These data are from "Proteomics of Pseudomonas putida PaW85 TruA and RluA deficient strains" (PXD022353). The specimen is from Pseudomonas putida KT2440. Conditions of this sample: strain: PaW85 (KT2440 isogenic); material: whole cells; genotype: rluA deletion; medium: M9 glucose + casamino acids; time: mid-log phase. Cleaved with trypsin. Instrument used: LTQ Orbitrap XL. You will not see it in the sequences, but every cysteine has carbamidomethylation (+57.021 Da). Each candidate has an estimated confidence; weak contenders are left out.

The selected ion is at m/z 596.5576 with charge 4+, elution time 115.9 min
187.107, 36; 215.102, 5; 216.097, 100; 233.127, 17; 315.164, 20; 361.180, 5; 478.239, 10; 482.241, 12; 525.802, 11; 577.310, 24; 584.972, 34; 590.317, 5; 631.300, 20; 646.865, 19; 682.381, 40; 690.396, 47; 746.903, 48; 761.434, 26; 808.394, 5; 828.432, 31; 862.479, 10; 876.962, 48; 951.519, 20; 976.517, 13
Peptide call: SQVTNTPYEALEVGQKAEYKK (very high, 99%)
Modified residues: none
Calculated monoisotopic mass: 2382.2067 Da
Error: -2.3 ppm
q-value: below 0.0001
Residues whose order the peaks leave open: S1-Q2, T4-T6, G14-K21
Fragment matches:
216.097 b2
315.164 b3
525.802 y9^2
584.972 y15^3
590.317 y10^2
631.300 b6
646.865 y11^2
682.381 y12^2
746.903 y13^2
828.432 y14^2
876.962 y15^2
951.519 y8
Probably mixed in: DVNTALVMTAR, charge 2, m/z 595.81; its peaks: b2 215.102, y4 478.239, y5 577.310, y6 690.396, y7 761.434, y8 862.479, y9 976.517